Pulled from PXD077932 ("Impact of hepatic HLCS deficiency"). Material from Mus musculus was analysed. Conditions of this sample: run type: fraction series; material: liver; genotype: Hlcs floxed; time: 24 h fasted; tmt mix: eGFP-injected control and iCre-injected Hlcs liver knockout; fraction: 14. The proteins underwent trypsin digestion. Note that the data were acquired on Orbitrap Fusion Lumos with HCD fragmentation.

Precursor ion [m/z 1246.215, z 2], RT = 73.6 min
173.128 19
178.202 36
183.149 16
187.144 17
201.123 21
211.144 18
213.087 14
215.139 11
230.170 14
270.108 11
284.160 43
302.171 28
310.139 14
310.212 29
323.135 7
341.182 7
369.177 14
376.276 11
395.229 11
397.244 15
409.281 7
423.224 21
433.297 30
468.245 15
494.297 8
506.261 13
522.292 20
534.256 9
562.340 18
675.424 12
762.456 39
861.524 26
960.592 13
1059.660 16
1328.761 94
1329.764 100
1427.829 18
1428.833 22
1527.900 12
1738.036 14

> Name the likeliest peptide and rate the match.
SLTIQPDPIVVPGDVVVSLEGK(+229.16)
Confidence: 99%
Next best: -

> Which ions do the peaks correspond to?
173.128 [a2] | 183.149 [internal-PI-CO] | 187.144 [internal-LT-CO] | 201.123 [b2] | 211.144 [internal-PI] | 213.087 [internal-PD] | 215.139 [internal-LT] | 230.170 [intact tag] | 270.108 [internal-PGD] | 284.160 [b3-H2O] | 302.171 [b3] | 310.139 [internal-PDP] | 310.212 [internal-PIV] | 369.177 [internal-VPGD] | 376.276 [y1] | 397.244 [b4-H2O] | 409.281 [internal-PIVV] | 423.224 [internal-PDPI] | 433.297 [y2] | 468.245 [internal-PGDVV] | 522.292 [internal-PDPIV] | 562.340 [y3] | 675.424 [y4] | 762.456 [y5] | 861.524 [y6] | 960.592 [y7] | 1059.660 [y8] | 1328.761 [y11] | 1329.764 [y11 M+1] | 1427.829 [y12] | 1428.833 [y12 M+1]